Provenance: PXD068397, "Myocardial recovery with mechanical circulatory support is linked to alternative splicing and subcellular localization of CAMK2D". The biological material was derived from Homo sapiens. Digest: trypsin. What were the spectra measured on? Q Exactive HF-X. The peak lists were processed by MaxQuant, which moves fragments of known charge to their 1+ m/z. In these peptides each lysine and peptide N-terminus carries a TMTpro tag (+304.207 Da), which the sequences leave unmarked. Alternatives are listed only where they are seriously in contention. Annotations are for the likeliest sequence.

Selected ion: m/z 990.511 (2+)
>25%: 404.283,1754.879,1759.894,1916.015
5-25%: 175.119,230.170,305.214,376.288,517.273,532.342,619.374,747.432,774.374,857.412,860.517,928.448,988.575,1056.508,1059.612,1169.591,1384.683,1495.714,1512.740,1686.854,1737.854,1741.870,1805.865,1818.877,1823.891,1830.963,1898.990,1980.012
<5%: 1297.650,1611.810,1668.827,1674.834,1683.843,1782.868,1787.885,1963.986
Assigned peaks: 175.119: y1, 305.214: tag ion, 376.288: a1, 404.283: b1, 517.273: y4, 532.342: b2, 619.374: b3, 747.432: b4, 774.374: y6, 857.412: y7-CH4SO, 860.517: b5, 928.448: y8-CH4SO, 988.575: b6, 1056.508: y9-CH4SO, 1059.612: b7, 1169.591: y10-CH4SO, 1297.650: y11-CH4SO, 1384.683: y12-CH4SO, 1512.740: y13-CH4SO, 1787.885: b13-H2O, 1980.012: p
Candidate peptides:
1. VQSQLQAM[Oxidation]QENVER (99%)
PTMs: oxidation on M8
Calculated monoisotopic mass: 1979.0067 Da
Bond coverage: 10 of 13
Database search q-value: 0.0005
Taxon: Homo sapiens
Observed mass: 1979.007 Da
Order taken from the database: Q9-E10, N11-E13